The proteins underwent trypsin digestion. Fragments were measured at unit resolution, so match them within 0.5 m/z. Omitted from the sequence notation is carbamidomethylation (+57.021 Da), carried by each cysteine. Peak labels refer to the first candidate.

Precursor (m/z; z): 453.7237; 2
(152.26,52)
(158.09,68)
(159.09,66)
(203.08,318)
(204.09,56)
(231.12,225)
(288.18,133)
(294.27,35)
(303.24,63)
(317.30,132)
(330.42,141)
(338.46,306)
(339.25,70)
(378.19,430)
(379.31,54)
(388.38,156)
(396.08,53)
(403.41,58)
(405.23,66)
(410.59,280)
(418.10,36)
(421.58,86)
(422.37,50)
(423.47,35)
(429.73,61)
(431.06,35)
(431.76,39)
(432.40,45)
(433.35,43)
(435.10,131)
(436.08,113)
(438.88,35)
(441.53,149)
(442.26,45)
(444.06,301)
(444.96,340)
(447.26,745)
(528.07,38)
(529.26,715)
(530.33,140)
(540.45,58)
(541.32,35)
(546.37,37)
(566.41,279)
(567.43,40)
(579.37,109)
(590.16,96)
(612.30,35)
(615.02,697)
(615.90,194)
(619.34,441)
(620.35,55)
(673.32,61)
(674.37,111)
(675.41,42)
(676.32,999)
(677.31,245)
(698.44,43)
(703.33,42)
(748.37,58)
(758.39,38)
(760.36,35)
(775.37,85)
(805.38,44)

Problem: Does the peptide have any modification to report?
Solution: Yes, it bears oxidation on M3.

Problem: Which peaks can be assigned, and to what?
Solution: 204.09 [y2 +GK], 317.30 [y3 +I], 432.40 [y4 +D], 529.26 [y5 +P], 676.32 [y6 +M[Oxidation]], 775.37 [y7 +V], 388.38 [y7^2], 231.12 [b2 +MV], 378.19 [b3 +M[Oxidation]], 590.16 [b5 +PD], 703.33 [b6 +I], 760.36 [b7 +G], 758.39 [y7-17], 203.08 [a2], 444.96 [prec-18^2], 379.31 [b3+i], 530.33 [y5+i], 677.31 [y6+i]

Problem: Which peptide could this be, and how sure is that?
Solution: MVM[Oxidation]PDIGK (confidence 99%)

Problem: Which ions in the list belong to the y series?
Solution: y2, y3, y4, y5, y6 and y7.

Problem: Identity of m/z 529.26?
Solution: m/z 529.26 is labelled y5, which refers to the last 5 residues (PDIGK), charge 1+.

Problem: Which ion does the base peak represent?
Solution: At m/z 676.32 the ion is y6, which denotes the last 6 residues (MPDIGK), charge 1+.